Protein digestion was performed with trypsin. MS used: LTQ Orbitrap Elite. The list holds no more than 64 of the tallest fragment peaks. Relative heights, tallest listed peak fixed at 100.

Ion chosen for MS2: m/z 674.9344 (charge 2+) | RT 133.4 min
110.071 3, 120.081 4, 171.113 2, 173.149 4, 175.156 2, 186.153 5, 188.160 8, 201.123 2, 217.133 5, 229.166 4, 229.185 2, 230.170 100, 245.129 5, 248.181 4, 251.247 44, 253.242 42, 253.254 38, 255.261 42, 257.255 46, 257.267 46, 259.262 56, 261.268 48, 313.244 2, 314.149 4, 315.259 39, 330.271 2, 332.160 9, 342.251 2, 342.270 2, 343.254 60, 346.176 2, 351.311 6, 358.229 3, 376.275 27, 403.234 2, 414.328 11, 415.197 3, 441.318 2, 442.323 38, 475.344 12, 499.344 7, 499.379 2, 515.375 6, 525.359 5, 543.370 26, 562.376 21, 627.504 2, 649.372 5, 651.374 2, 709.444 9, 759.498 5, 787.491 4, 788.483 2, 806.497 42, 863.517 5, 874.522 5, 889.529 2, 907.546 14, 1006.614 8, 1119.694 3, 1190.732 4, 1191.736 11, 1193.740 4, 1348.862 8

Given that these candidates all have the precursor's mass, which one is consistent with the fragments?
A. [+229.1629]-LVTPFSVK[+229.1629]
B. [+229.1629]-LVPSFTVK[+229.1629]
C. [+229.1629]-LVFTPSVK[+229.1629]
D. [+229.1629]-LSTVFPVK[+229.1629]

A
The b and y ion matches total 12 for A, 7 for B, 9 for C and 5 for D.

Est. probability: 99%
Fragment annotation:
ion	m/z
intact tag	230.170
b1	343.254
y5	806.497
a1	315.259
b2	442.323
y1	376.275
b3	543.370
y3	562.376
y6	907.546
y2	475.344
a2	414.328
int PFS	332.160
y4	709.444
precursor	1348.862
y7	1006.614
a3	515.375
b6	874.522
a5	759.498
b3-H2O	525.359
int PFS-H2O	314.149
immonium F	120.081
b5	787.491
y5-H2O	788.483
y6-H2O	889.529
int TPF	346.176